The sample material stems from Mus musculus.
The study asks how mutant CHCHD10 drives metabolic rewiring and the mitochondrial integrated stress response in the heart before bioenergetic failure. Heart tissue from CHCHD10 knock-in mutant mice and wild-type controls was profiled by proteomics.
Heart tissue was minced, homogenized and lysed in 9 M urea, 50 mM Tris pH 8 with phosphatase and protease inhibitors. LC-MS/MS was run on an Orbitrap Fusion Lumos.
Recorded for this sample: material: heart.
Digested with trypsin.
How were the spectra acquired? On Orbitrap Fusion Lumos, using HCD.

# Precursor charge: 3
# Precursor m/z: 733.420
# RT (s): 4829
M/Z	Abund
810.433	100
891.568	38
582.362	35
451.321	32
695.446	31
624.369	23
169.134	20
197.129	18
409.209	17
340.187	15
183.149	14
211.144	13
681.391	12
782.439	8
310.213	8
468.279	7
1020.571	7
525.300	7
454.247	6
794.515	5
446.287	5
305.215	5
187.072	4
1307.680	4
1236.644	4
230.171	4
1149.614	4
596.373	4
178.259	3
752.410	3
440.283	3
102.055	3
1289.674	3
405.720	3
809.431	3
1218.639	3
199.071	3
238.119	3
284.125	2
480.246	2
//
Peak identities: 451.321 y1, 582.362 y2, 695.446 y3, 794.515 y4, 891.568 y5, 446.287 y5^2+, 468.279 b1, 525.300 b2, 624.369 b3, 681.391 b4, 810.433 b5, 1020.571 b7, 1149.614 b8, 1236.644 b9, 1307.680 b10, 1218.639 b9-H2O, 1289.674 b10-H2O, 440.283 a1, 596.373 a3, 782.439 a5, 169.134 PV-CO internal, 183.149 PL-CO internal, 187.072 GE internal, 197.129 PV internal, 211.144 PL internal, 284.125 GEP internal, 310.213 PVL internal, 340.187 EPL internal, 102.055 imm. E, 305.215 tag ion
Best candidate: [+304.2071]-YGVGEPLESAPVLMK[+304.2071], high, 99%
Modified residues: a TMTpro tag on the N-terminus and a TMTpro tag on K15; Elemental formula: C88[13C]14H166N18[15N]4O28S; Theoretical neutral mass: 2197.2314 Da; Share of listed intensity explained: 90%; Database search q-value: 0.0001; Protein: Titin (Ttn, A2ASS6); Residues the ladder does not order: P6-L7